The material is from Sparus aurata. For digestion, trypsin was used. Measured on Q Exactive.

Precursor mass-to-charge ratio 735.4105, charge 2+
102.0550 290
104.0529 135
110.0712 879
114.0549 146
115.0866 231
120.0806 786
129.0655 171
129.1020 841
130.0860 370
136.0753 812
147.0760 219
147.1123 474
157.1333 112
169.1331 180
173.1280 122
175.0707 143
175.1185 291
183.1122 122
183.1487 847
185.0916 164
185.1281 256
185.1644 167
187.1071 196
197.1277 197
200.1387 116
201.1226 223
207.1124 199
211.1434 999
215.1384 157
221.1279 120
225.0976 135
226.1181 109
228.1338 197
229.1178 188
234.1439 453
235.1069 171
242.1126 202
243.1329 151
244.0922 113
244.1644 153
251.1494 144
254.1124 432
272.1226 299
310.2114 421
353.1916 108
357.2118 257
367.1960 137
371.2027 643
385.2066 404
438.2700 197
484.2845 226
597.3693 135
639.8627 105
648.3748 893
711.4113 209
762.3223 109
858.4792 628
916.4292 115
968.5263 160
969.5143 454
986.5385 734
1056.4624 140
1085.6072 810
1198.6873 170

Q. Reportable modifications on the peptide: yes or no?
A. None.

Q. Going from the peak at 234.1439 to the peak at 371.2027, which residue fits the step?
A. The gap amounts to 137.0588; the matching residue is histidine (H) at residue mass 137.0589.

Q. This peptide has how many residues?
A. The peptide is 13 residues long.

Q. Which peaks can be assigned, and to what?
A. 110.07 -> immonium H, 120.08 -> immonium F, 129.10 -> y1-H2O, 130.09 -> y1-NH3, 147.08 -> a2, 147.11 -> y1, 175.07 -> b2, 183.15 -> internal PL-CO, 185.09 -> internal SP, 200.14 -> internal VQ-CO, 211.14 -> internal PL, 225.10 -> internal HS, 228.13 -> internal VQ, 234.14 -> y2, 251.15 -> internal LH, 254.11 -> b3-H2O, 272.12 -> b3, 310.21 -> internal PLV, 353.19 -> y3-H2O, 357.21 -> a4, 367.20 -> b4-H2O, 371.20 -> y3, 385.21 -> b4, 438.27 -> internal PLVQ, 597.37 -> y5, 639.86 -> y11-NH3++, 648.37 -> y11++, 711.41 -> y6, 858.48 -> y7, 1085.61 -> y9, 1198.69 -> y10

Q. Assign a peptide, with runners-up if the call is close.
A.
#1 SSPLVQFNLLHSK: 99%

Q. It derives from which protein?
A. AP-2 complex subunit alpha (AP2A1, A0A671YC99), residues 517 to 529; number of other genes with the same peptide: 1.

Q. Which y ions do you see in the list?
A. y1, y2, y3, y5, y6, y7, y9, y10 and y11.

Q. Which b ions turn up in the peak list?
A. b2, b3 and b4.